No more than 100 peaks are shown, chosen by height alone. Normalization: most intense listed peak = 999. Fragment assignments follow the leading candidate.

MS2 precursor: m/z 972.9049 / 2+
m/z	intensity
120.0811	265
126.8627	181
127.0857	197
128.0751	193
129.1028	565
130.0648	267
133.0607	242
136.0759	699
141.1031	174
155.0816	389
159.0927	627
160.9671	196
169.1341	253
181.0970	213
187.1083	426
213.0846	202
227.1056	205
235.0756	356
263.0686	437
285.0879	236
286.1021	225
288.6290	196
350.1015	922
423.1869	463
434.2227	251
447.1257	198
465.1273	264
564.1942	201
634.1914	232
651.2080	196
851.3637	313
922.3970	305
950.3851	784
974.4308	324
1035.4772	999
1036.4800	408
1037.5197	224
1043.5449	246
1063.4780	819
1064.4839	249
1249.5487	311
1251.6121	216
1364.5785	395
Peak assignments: 133.06 [y1 +N]; 950.39 [b8]; 1063.48 [b9 +I]; 1249.55 [b10 +W]; 1364.58 [b11 +D]; 564.19 [y5-NH3]; 922.40 [a8]; 1035.48 [a9]; 350.10 [DSM[Oxidation] internal]; 465.13 [DSM[Oxidation]D internal]; 136.08 [Imm-Y]; 159.09 [Imm-W]; 1036.48 [a9 isotope]; 1064.48 [b9 isotope]
Assignment: DNTDRNYAIWDSM[Oxidation]DVN
Estimated confidence: 85%
Not ruled out: none
Share of listed intensity explained: 48%
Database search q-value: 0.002
Precursor neutral mass: 1943.795 Da
Specificity: one end was not made by the enzyme
Order not shown by the fragments: D1-A8, S12-V15

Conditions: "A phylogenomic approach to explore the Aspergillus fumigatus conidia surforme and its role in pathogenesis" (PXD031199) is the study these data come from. The sample: material: conidial surface peptides (trypsin shaving); medium: potato dextrose agar. Digestion of the proteins employed trypsin. The measurements were made on Q Exactive HF.